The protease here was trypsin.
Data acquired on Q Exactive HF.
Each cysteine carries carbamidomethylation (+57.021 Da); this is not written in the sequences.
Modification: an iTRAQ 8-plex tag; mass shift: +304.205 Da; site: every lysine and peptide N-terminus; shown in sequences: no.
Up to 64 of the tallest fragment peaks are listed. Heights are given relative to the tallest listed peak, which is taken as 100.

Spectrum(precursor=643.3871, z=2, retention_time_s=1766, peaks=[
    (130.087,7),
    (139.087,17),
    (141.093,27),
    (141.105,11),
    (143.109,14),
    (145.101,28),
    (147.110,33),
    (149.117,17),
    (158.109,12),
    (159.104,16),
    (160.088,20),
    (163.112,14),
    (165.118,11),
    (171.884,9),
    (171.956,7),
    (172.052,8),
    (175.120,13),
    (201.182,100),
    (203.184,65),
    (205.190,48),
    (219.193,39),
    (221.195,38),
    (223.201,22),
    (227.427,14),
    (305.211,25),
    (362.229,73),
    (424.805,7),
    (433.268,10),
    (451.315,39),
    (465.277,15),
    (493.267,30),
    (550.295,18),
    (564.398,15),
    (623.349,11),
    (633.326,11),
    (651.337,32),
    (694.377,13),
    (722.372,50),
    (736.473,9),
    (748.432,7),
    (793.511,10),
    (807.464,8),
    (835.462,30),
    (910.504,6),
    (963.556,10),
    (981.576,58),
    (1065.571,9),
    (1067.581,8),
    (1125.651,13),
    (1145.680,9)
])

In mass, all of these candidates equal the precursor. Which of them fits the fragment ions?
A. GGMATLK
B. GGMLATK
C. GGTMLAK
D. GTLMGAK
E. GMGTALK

E = GMGTALK. Matched b and y ions by option: 7 for A, 5 for B, 4 for C, 3 for D and 10 for E.

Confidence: confident, 99%
Fragment matches: 451.315 = y1 | 564.398 = y2 | 736.473 = y4 | 793.511 = y5 | 362.229 = b1 | 493.267 = b2 | 550.295 = b3 | 651.337 = b4 | 722.372 = b5 | 835.462 = b6 | 633.326 = b4-H2O | 465.277 = a2 | 694.377 = a5 | 807.464 = a6 | 305.211 = whole tag